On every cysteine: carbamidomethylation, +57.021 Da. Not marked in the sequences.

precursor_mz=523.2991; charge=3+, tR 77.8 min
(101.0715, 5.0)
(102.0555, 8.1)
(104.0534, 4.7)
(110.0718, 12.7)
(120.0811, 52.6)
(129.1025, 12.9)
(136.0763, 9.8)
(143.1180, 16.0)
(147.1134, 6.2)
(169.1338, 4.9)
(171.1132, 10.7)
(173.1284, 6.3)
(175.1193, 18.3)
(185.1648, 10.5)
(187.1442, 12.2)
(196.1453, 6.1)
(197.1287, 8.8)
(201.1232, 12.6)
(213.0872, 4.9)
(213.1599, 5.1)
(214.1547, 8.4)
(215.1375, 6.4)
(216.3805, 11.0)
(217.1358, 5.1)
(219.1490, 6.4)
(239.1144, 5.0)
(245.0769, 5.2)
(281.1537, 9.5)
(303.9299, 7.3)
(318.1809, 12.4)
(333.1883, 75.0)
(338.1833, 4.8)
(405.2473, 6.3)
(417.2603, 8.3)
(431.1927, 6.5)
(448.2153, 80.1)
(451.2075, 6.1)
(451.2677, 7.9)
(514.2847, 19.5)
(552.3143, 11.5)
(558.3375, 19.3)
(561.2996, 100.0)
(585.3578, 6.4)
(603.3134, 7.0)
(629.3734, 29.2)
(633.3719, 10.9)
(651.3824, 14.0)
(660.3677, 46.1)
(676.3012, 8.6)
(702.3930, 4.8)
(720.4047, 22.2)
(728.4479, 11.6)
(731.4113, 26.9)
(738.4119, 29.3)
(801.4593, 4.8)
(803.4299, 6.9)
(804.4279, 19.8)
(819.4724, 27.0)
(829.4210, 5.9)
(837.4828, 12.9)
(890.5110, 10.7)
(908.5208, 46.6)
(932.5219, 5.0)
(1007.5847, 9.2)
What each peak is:
ion	m/z
y1 +R	175.1193
y3 +GT	333.1883
y4 +D	448.2153
y5 +I	561.2996
y5 2+	281.1537
y6 +V	660.3677
y7 +A	731.4113
b2 +TL	215.1375
b4 +VH	451.2677
b5 +T	552.3143
b6 +V	651.3824
b7 +S	738.4119
b8 +V	837.4828
b9 +A	908.5208
b10 +V	1007.5847
y4-NH3	431.1927
b2-H2O	197.1287
b6-H2O	633.3719
b7-H2O	720.4047
b8-H2O	819.4724
b9-H2O	890.5110
a2	187.1442
VA-CO internal	143.1180
VA internal	171.1132
TV-CO internal	173.1284
LV-CO internal	185.1648
TV internal	201.1232
LV internal	213.1599
HT internal	239.1144
VHT internal	338.1833
imm H	110.0718
Match: TLVHTVSVAVIDGTR (prob. 99%)
PTMs: none; Calculated mass: 1566.8730 Da; Share of listed intensity explained: 66%; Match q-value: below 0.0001; From protein: A-kinase anchor protein 12 (Akap12, Q9WTQ5); Residues: 867-881; Stretches of unproven order: T1-L2, V3-H4, G13-T14

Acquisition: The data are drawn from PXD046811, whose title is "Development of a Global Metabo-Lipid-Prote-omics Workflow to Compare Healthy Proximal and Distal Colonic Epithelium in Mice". Biological source: Mus musculus. Conditions of this sample: genotype: wild type; health: healthy. For digestion, trypsin was used. Mass spectrometer Q Exactive HF-X, fragmentation HCD.